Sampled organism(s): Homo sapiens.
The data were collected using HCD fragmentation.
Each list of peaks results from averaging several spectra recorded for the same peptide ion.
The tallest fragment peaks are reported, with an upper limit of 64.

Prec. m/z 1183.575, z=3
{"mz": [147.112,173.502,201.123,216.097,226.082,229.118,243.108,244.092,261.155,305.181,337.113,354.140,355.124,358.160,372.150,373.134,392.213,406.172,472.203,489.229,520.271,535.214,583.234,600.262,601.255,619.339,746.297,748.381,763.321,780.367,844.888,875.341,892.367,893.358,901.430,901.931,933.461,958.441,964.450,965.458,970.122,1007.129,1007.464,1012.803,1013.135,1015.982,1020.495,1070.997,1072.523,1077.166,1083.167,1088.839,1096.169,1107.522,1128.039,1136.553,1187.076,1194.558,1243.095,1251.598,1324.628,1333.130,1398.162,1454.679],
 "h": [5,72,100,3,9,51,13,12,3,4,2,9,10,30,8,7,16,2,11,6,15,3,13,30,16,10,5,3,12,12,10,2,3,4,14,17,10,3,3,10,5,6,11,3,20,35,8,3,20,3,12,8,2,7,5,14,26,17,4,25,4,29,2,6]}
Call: RKDIENQYETQITQIEHEVSSSGQEVQSSAK
Certainty: confident, 99%
Modified residues: none | Theoretical neutral mass: 3547.7027 Da | Source protein: Keratin, type I cytoskeletal 9 (KRT9, P35527) | Protein's organism: Homo sapiens
Fragment ions: 147.112 is y1, 305.181 is y3, 392.213 is y4, 520.271 is y5, 619.339 is y6, 748.381 is y7, 933.461 is y9, 1020.495 is y10, 1107.522 is y11, 1194.558 is y12, 780.367 is y15 2+, 844.888 is y16 2+, 901.430 is y17 2+, 965.458 is y18 2+, 1015.982 is y19 2+, 1072.523 is y20 2+, 1136.553 is y21 2+, 1187.076 is y22 2+, 1251.598 is y23 2+, 1333.130 is y24 2+, 1088.839 is y29 3+, 201.123 is y2-NH3, 1007.464 is y19-NH3 2+, 1128.039 is y21-NH3 2+, 1243.095 is y23-NH3 2+, 1324.628 is y24-NH3 2+, 216.097 is int(QS), 226.082 is int(EN-H2O), 229.118 is int(DI), 243.108 is int(NQ), 244.092 is int(EN), 354.140 is int(ENQ-H2O), 358.160 is int(DIE), 372.150 is int(ENQ), 406.172 is int(NQY), 472.203 is int(DIEN), 535.214 is int(ENQY), 901.931 is y17 2+ isotope